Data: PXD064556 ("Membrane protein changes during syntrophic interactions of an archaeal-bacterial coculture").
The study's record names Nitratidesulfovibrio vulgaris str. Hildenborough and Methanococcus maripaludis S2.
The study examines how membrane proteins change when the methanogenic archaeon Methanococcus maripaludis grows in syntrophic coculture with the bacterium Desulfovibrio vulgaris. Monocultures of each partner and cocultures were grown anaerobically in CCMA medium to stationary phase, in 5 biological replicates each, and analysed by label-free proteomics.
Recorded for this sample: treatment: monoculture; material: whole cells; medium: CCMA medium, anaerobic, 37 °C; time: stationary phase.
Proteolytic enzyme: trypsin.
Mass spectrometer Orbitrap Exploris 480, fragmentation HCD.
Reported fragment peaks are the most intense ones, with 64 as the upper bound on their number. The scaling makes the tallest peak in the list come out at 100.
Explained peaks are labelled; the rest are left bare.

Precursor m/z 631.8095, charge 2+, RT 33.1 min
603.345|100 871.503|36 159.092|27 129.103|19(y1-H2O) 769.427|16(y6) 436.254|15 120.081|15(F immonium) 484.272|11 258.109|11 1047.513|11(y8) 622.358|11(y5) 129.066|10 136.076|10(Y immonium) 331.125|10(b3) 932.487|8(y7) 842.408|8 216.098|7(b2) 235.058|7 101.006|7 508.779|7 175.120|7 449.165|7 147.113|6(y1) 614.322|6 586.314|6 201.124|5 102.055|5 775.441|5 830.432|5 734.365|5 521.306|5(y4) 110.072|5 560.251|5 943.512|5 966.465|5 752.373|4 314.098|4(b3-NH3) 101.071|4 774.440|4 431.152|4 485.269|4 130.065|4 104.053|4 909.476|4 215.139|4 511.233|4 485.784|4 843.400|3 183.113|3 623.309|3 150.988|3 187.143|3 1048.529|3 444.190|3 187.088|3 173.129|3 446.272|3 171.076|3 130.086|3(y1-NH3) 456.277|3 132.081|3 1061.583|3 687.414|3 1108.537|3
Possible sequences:
1. TNDYFTFNIK - 99%
PTMs: none; Chemical formula: C59H83N13O18; Theoretical neutral mass: 1261.5979 Da; Intensity explained: 24%; Cleavages seen: 6 of 9; From protein: Conserved hypothetical membrane related protein (MMP1234, Q6LXW2); Position in protein: 217-226; Species: Methanococcus maripaludis; Precursor neutral mass: 1261.604 Da; Residues whose order the peaks leave open: T1-N2, F7-I9